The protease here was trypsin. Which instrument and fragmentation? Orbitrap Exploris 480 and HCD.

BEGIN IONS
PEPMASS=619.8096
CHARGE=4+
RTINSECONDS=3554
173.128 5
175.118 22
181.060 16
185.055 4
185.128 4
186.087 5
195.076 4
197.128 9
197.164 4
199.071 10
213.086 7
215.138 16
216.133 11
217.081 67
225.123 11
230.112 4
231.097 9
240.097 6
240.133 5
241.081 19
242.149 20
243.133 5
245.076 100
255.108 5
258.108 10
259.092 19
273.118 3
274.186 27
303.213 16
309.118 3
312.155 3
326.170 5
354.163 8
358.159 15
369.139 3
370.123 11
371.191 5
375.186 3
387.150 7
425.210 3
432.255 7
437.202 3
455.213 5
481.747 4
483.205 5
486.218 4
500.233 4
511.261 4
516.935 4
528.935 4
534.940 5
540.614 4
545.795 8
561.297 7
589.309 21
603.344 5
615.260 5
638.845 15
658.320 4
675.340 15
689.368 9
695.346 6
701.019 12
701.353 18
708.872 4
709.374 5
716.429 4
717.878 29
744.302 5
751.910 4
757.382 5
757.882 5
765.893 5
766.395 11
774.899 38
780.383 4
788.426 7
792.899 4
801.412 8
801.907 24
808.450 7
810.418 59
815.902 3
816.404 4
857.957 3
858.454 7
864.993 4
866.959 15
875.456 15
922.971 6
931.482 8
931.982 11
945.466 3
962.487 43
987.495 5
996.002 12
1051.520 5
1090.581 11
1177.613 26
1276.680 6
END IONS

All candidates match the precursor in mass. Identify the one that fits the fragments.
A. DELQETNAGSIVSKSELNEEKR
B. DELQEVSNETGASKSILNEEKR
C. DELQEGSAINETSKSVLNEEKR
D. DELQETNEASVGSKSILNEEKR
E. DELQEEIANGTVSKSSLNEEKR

Choose E, DELQEEIANGTVSKSSLNEEKR.

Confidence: 99%
Labelled peaks:
175.118 → y1
303.213 → y2
432.255 → y3
561.297 → y4
675.340 → y5
788.426 → y6
875.456 → y7
962.487 → y8
481.747 → y8^2
1090.581 → y9
545.795 → y9^2
1177.613 → y10
589.309 → y10^2
1276.680 → y11
638.845 → y11^2
689.368 → y12^2
717.878 → y13^2
774.899 → y14^2
516.935 → y14^3
810.418 → y15^2
540.614 → y15^3
866.959 → y16^2
931.482 → y17^2
996.002 → y18^2
245.076 → b2
358.159 → b3
486.218 → b4
615.260 → b5
744.302 → b6
945.466 → y8-17
708.872 → y13-18^2
765.893 → y14-18^2
801.412 → y15-18^2
801.907 → y15-17^2
857.957 → y16-18^2
858.454 → y16-17^2
922.971 → y17-17^2
987.495 → y18-17^2
1051.520 → y19-17^2
217.081 → a2
185.128 → int IA
186.087 → int AN
215.138 → int EL-28
216.133 → int SK
225.123 → int EL-18
230.112 → int QE-28
231.097 → int EE-28
240.097 → int QE-18
241.081 → int EE-18
242.149 → int LQ
243.133 → int EL
255.108 → int NGT-18
258.108 → int QE
259.092 → int EE
273.118 → int NGT
369.139 → int QEE-18
371.191 → int ELQ
387.150 → int QEE
500.233 → int ELQE
709.374 → y13-18^2+i
931.982 → y17^2+i